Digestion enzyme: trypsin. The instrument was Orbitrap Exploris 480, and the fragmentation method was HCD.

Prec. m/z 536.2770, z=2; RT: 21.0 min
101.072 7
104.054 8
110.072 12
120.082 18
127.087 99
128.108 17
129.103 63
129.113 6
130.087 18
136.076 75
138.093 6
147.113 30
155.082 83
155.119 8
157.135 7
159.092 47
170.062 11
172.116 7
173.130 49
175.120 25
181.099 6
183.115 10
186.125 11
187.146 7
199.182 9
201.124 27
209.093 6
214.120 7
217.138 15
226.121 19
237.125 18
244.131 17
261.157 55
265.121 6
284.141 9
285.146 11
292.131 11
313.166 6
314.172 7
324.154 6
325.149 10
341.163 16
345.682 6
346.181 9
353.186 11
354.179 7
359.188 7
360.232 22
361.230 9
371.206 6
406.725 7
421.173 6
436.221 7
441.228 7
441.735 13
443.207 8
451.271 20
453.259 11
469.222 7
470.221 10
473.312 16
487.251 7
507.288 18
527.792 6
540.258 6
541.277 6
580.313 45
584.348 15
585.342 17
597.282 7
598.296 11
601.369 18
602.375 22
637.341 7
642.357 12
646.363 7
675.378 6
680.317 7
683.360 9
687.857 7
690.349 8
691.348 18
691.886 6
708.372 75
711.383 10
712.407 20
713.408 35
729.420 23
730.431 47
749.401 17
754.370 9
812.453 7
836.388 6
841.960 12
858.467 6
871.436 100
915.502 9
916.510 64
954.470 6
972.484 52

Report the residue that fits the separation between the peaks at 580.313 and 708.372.
With a residue mass of 128.059, glutamine (Q) matches the gap of 128.059.

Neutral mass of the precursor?
From (m/z − 1.00728) × 2 we get 1070.539 Da.

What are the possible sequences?
* VTYQEYLR: high, 90%

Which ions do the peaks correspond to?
[(101.072, "imm Q"), (129.113, "imm R"), (136.076, "imm Y"), (173.130, "a2"), (175.120, "y1"), (183.115, "b2-H2O"), (201.124, "b2"), (345.682, "y5-H2O 2+"), (346.181, "b3-H2O"), (421.173, "int YQE"), (436.221, "y6 2+"), (451.271, "y3"), (580.313, "y4"), (691.348, "y5-NH3"), (708.372, "y5"), (871.436, "y6"), (954.470, "y7-H2O"), (972.484, "y7")]
Probable co-eluting peptide: GPWQQIVNK [z=2] - y1 147.113, b2 155.082, y2 261.157, b3 341.163, b4 469.222, y4 473.312, b5 597.282, y5 601.369